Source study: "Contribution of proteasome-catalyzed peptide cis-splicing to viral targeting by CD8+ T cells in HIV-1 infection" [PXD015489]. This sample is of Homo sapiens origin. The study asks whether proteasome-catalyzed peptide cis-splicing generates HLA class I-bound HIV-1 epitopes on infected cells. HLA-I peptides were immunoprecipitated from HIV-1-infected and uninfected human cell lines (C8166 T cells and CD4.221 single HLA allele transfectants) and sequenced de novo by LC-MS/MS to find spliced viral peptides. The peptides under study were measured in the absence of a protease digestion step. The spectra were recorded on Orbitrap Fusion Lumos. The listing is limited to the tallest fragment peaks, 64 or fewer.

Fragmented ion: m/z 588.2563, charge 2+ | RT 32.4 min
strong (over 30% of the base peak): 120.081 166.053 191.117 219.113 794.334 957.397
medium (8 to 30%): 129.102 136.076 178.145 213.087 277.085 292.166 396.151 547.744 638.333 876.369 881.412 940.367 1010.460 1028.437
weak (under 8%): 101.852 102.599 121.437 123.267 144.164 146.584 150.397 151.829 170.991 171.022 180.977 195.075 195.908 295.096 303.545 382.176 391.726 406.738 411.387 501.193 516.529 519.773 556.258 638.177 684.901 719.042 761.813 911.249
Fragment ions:
120.081: imm. F
136.076: imm. Y
166.053: y1
191.117: a2
219.113: b2
277.085: y2-H2O
292.166: int YK
295.096: y2
382.176: b3
501.193: int QENE
556.258: precursor-CH4SO++
638.333: b5
794.334: y6
881.412: b7
940.367: y7-NH3
957.397: y7
1010.460: b8
1028.437: y8
Likeliest peptide: FAYKQENEM(+15.99) - confident
Elemental formula: C51H74N12O18S | Theoretical neutral mass: 1174.4965 Da | Mass error: +1.3 ppm | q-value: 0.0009 | Protein: Cytoskeleton-associated protein 2 (CKAP2, Q8WWK9) | Residues: 41-49 | Precursor neutral mass: 1174.498 Da